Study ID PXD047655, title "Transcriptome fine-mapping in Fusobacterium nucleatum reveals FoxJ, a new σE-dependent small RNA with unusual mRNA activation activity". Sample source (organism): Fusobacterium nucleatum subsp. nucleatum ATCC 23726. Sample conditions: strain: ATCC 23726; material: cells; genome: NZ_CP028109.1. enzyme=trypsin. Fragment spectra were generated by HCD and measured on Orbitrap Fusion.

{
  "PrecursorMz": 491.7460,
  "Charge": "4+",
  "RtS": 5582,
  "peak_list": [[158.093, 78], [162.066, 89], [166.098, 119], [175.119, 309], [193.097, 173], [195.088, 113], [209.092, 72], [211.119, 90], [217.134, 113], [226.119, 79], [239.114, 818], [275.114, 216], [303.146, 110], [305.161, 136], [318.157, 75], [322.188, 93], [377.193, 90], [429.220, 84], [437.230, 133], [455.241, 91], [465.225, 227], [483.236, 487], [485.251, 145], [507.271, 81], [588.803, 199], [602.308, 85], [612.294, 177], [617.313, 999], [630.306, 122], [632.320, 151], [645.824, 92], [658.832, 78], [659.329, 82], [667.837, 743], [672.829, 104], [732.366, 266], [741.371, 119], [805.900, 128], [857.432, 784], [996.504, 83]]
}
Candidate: HTPFFTGYRPQFYFR
Confidence in the match: very strong
Other contenders: n/a
Mods: none | Matched intensity: 84% | Cleavages seen: 11 of 14 | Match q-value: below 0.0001 | Source protein: Elongation factor Tu (tuf, Q8R603) | Protein positions: 320-334 | Protein's organism: Fusobacterium nucleatum | Order not fixed by the main ion series: H1-T2, P3-F4, P10-Q11
What each peak is: 175.119 [y1+] | 322.188 [y2+] | 485.251 [y3+] | 632.320 [y4+] | 857.432 [y6+] | 429.220 [y6++] | 507.271 [y7++] | 588.803 [y8++] | 617.313 [y9++] | 667.837 [y10++] | 741.371 [y11++] | 239.114 [b2+] | 483.236 [b4+] | 630.306 [b5+] | 158.093 [y1-NH3+] | 305.161 [y2-NH3+] | 996.504 [y7-NH3+] | 658.832 [y10-H2O++] | 659.329 [y10-NH3++] | 732.366 [y11-H2O++] | 805.900 [y12-H2O++] | 318.157 [b3-H2O+] | 465.225 [b4-H2O+] | 612.294 [b5-H2O+] | 211.119 [a2+] | 455.241 [a4+] | 602.308 [a5+] | 226.119 [internal PQ] | 377.193 [internal GYR]